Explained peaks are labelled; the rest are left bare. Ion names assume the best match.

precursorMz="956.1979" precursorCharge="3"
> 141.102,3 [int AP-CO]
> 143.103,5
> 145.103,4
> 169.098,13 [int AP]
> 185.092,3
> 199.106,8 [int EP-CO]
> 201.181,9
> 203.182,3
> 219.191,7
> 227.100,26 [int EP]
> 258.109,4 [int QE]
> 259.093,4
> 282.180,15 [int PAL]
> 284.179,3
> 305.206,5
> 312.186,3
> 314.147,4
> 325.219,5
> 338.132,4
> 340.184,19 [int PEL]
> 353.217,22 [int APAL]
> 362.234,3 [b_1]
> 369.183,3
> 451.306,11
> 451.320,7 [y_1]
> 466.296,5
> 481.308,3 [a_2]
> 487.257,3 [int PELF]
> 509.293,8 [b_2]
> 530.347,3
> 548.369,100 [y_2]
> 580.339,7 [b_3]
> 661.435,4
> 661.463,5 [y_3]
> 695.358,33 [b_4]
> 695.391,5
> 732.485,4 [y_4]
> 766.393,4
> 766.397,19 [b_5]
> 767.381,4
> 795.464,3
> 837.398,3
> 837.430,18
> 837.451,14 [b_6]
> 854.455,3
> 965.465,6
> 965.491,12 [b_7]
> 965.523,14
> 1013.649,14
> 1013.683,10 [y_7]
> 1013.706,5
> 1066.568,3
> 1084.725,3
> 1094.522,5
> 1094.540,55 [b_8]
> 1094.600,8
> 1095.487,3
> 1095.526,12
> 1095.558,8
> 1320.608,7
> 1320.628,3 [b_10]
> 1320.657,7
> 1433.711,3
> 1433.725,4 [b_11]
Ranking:
1. (+304.21)-GFADAAQEPELFTTAPALAIPK(+304.21)	0.99
Elemental formula: C118[13C]14H208N30[15N]2O38; Precursor error: -0.7 ppm; Measured neutral mass: 2865.572 Da; Residues whose order the peaks leave open: P9-E10, F12-A15, P16-L18

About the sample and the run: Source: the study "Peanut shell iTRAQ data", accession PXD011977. Organism(s): Arachis hypogaea. Experimental condition: run type: fraction series; material: shell; extract: high-pH reversed-phase peptide fraction; itraq channels: mixed treatment conditions. Cleaved with trypsin. Spectrometer: TripleTOF 5600.